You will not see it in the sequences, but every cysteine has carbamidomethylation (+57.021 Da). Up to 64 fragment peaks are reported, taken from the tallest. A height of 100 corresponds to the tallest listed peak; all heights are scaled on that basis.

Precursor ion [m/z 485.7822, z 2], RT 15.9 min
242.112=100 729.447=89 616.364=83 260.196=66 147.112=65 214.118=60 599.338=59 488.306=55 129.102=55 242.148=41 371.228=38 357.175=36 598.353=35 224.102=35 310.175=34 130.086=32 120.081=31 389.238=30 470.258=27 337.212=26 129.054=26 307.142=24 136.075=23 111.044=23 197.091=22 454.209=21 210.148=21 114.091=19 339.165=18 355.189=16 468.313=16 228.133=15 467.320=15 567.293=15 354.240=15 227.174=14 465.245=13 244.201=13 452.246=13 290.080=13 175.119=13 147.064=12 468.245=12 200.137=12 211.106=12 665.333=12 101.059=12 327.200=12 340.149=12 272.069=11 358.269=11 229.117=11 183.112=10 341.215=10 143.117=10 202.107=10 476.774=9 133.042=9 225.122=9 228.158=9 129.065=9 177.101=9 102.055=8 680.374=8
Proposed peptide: (fo)-NVIQVELK
ID confidence: 0.85
Molecular formula: C43H75N11O14
Calculated mass: 969.5495 Da
Mass error: +0.4 ppm
Explained intensity: 64%
Source protein: Uncharacterized protein DDB_G0288133 (DDB_G0288133, Q54JD4)
What each peak is: 102.055 -> E immonium | 129.102 -> y1-H2O | 130.086 -> y1-NH3 | 147.112 -> y1 | 200.137 -> internal QV-CO | 211.106 -> internal VE-H2O | 214.118 -> a2 | 224.102 -> b2-H2O | 228.133 -> internal QV | 229.117 -> internal VE | 242.112 -> b2 | 242.148 -> internal IQ | 260.196 -> y2 | 327.200 -> a3 | 339.165 -> internal QVE-H2O | 341.215 -> internal VIQ | 357.175 -> internal QVE | 371.228 -> y3-H2O | 389.238 -> y3 | 465.245 -> b4-H2O | 470.258 -> internal IQVE | 476.774 -> prec-H2O^2+ | 488.306 -> y4 | 598.353 -> y5-H2O | 599.338 -> y5-NH3 | 616.364 -> y5 | 729.447 -> y6

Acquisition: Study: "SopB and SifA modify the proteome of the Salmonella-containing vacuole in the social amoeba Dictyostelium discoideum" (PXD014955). Organisms in this study: Dictyostelium discoideum and Salmonella enterica subsp. enterica serovar Typhimurium str. 14028S. The study asks how the Salmonella Typhimurium effectors SopB and SifA remodel the Salmonella-containing vacuole in the amoeba Dictyostelium discoideum. Fractions enriched in the vacuoles were isolated from amoebae infected with wild-type, sopB or sifA bacteria and analysed by gel-fractionated shotgun proteomics. Conditions of this sample: fraction: gel slice 7. Proteins were cut into peptides with trypsin. MS instrument: Q Exactive | fragmentation: HCD.